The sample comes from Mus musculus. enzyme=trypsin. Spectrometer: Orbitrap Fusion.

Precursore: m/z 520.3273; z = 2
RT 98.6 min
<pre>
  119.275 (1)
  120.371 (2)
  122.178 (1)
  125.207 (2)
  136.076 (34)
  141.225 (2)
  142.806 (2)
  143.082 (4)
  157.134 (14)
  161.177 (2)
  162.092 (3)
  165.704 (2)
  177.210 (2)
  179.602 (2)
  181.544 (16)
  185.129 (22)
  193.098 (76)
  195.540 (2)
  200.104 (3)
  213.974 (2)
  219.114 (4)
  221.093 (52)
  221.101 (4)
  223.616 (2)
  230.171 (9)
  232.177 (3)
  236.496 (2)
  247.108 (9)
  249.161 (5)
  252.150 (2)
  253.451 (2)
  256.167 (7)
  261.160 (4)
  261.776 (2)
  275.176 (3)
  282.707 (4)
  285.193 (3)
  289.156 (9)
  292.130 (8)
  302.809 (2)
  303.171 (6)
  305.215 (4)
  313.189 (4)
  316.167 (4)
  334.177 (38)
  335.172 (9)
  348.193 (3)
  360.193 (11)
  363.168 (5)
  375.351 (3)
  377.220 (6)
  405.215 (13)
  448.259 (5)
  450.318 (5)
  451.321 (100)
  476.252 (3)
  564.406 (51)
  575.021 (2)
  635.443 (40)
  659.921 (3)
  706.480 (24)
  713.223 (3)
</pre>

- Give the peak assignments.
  [(451.321, "y(1) +K(tmtpro)"), (564.406, "y(2) +I"), (635.443, "y(3) +A"), (706.480, "y(4) +A"), (221.093, "b(2) +GY"), (334.177, "b(3) +L"), (405.215, "b(4) +A"), (476.252, "b(5) +A"), (316.167, "b(3)-H2O"), (193.098, "a(2)"), (377.220, "a(4)"), (448.259, "a(5)"), (143.082, "AA internal"), (157.134, "LA-CO internal"), (185.129, "LA internal"), (256.167, "LAA internal"), (348.193, "YLA internal"), (136.076, "imm. Y"), (305.215, "intact tag")]

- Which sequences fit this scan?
  GYLAAIK(tmtpro)
P(correct): 0.95
Close rivals: none in contention

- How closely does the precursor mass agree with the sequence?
  Error in ppm: +0.2 (calculated m/z 520.3272).

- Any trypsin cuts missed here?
  No.

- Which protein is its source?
  Amphiphysin (Amph, Q7TQF7), residues 62 to 68; number of other genes with the same peptide: 1.

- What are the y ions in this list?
  y1, y2, y3 and y4.